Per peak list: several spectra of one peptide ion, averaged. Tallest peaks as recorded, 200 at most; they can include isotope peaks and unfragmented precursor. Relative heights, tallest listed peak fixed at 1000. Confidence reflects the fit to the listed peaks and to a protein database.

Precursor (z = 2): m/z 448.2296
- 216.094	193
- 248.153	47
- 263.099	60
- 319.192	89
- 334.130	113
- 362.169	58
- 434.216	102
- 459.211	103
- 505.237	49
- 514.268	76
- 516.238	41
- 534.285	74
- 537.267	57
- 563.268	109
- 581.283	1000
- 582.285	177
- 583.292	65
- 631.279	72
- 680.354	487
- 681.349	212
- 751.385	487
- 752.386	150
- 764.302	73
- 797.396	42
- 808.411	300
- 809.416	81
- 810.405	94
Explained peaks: 216.094 b3, 248.153 y2, 263.099 int FD, 319.192 y3, 334.130 int FDA, 362.169 int VFD, 434.216 y4, 563.268 y5-H2O, 581.283 y5, 582.285 y5 isotope, 583.292 y5 2nd isotope, 680.354 y6, 681.349 y6 isotope, 751.385 y7, 752.386 y7 isotope, 808.411 y8, 809.416 y8 isotope
Potential peptides:
* SGAVFDATK, probability 99%
Share of listed intensity explained: 85% | Backbone bonds with an ion: 7 of 8

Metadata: In terms of species, the sample is from Zea mays. Method used for fragmentation: CID.